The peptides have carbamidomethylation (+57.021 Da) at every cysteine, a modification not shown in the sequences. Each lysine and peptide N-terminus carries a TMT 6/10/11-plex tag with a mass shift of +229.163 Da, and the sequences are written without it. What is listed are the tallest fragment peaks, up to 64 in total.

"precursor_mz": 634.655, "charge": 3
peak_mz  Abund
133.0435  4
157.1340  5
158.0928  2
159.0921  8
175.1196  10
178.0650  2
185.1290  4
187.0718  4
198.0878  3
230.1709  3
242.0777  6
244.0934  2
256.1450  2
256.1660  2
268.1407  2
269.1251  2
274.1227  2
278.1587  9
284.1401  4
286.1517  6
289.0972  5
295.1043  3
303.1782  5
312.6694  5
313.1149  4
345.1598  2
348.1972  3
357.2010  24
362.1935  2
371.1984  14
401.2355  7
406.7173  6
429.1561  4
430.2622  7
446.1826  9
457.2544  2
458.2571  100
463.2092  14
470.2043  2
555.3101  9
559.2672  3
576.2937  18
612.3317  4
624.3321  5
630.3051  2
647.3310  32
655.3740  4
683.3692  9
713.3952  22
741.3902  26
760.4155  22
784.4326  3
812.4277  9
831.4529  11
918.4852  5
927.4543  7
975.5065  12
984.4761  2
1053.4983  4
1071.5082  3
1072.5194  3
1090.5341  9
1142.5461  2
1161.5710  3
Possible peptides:
- GGGGPWAN[Deamidated]GSALALCQR (confident)
Formula: C78[13C]4H129N24[15N]O25S; Monoisotopic mass: 1900.9417 Da; Cleavages seen: 14 of 16
Fragment ions: imm C(cam) (133.04) | AL-28 internal (157.13) | y1-17 (158.09) | imm W (159.09) | y1 (175.12) | AL internal (185.13) | AN[Deamidated] internal (187.07) | cleaved tag (230.17) | AN[Deamidated]G internal (244.09) | PW-28 internal (256.15) | ALA internal (256.17) | GGGP internal (269.13) | LC internal (274.12) | PW internal (284.14) | y2-17 (286.15) | CQ internal (289.10) | y2 (303.18) | ALC internal (345.16) | b3 (401.24) | a4 (430.26) | y3-17 (446.18) | b4 (458.26) | y3 (463.21) | PWAN[Deamidated] internal (470.20) | b5 (555.31) | y4-17 (559.27) | y4 (576.29) | y5-17 (630.31) | y5 (647.33) | a6 (713.40) | b6 (741.39) | y6 (760.42) | a7 (784.43) | b7 (812.43) | y7 (831.45) | y8 (918.49) | b8 (927.45) | y9 (975.51) | b9 (984.48) | b10-18 (1053.50) | b10 (1071.51) | y10-18 (1072.52) | y10 (1090.53) | b11 (1142.55) | y11 (1161.57)

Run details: Organism of origin: Mus musculus. Experimental condition: strain: C57BL/6J; material: pancreatic islets.